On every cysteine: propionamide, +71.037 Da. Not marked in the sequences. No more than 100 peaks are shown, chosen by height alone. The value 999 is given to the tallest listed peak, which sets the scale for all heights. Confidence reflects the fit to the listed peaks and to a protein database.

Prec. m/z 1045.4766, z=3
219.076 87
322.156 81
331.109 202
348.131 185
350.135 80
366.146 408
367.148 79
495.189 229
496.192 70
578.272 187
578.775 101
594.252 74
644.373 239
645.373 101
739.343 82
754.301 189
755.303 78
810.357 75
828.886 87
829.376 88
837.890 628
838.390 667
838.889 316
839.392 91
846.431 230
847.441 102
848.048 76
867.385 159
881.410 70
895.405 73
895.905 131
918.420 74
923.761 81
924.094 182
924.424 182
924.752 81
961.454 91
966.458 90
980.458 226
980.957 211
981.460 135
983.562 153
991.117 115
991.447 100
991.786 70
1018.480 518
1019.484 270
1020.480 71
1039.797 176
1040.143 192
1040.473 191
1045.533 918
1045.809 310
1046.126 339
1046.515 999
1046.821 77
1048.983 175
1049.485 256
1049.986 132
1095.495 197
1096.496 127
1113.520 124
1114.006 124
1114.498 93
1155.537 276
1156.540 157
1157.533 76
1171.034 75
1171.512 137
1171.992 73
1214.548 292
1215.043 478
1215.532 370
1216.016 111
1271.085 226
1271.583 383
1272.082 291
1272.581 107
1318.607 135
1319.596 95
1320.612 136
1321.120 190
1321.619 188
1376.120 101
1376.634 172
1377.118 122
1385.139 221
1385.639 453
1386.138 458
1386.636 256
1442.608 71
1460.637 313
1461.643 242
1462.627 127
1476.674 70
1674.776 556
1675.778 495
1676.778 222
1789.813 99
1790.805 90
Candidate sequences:
* FW[+31.9898]EVISDEHGIDPTGTYHGDSDLQLDR: 90%
Modifications: dioxidation on W2; Chemical formula: C136H196N36O50; Precursor error: +5.7 ppm; Bonds covered: 17 of 26; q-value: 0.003; Species: Homo sapiens; Observed mass: 3133.408 Da; Order not shown by the fragments: F1-W2, G10-I11, P13-T14, G15-T16, S21-D22, L23-R27
Fragment ions:
| m/z | ion |
|---|---|
| 644.373 | y5 |
| 846.431 | y7 |
| 961.454 | y8 |
| 1018.480 | y9 |
| 1155.537 | y10 |
| 578.272 | y10(2+) |
| 1318.607 | y11 |
| 1476.674 | y13 |
| 1674.776 | y15 |
| 837.890 | y15(2+) |
| 1789.813 | y16 |
| 895.405 | y16(2+) |
| 980.458 | y18(2+) |
| 1048.983 | y19(2+) |
| 1113.520 | y20(2+) |
| 1171.034 | y21(2+) |
| 1214.548 | y22(2+) |
| 1271.085 | y23(2+) |
| 1320.612 | y24(2+) |
| 1385.139 | y25(2+) |
| 923.761 | y25(3+) |
| 366.146 | b2 |
| 495.189 | b3 |
| 594.252 | b4 |
| 1460.637 | b12 |
| 828.886 | y15-18(2+) |
| 829.376 | y15-17(2+) |
| 1376.120 | y25-18(2+) |
| 348.131 | b2-18 |
| 1442.608 | b12-18 |
| 1039.797 | precursor-17(3+) |
| 367.148 | b2 13C |
| 496.192 | b3 13C |
| 578.775 | y10(2+) 13C |
| 645.373 | y5 13C |
| 838.390 | y15(2+) 13C |
| 838.889 | y15(2+) 13C2 |
| 839.392 | y15(2+) 13C3 |
| 847.441 | y7 13C |
| 895.905 | y16(2+) 13C |
| 924.094 | y25(3+) 13C |
| 924.424 | y25(3+) 13C2 |
| 924.752 | y25(3+) 13C3 |
| 980.957 | y18(2+) 13C |
| 981.460 | y18(2+) 13C2 |
| 1019.484 | y9 13C |
| 1020.480 | y9 13C2 |
| 1049.485 | y19(2+) 13C |
| 1049.986 | y19(2+) 13C2 |
| 1156.540 | y10 13C |
| 1157.533 | y10 13C2 |
| 1215.043 | y22(2+) 13C |
| 1271.583 | y23(2+) 13C |
| 1272.082 | y23(2+) 13C2 |
| 1272.581 | y23(2+) 13C3 |
| 1321.120 | y24(2+) 13C |
| 1321.619 | y24(2+) 13C2 |
| 1385.639 | y25(2+) 13C |
| 1386.138 | y25(2+) 13C2 |
| 1386.636 | y25(2+) 13C3 |
| 1461.643 | b12 13C |
| 1675.778 | y15 13C |
| 1676.778 | y15 13C2 |
| 1790.805 | y16 13C |

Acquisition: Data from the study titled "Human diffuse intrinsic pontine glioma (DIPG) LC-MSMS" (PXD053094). Species of origin: Homo sapiens. Sample conditions: material: anti-Flag immunoprecipitate from whole-cell lysate; extract: Flag affinity pull-down, SDS-PAGE gel bands. Digestion protease: trypsin. MS/MS on Q Exactive HF, fragmentation by HCD.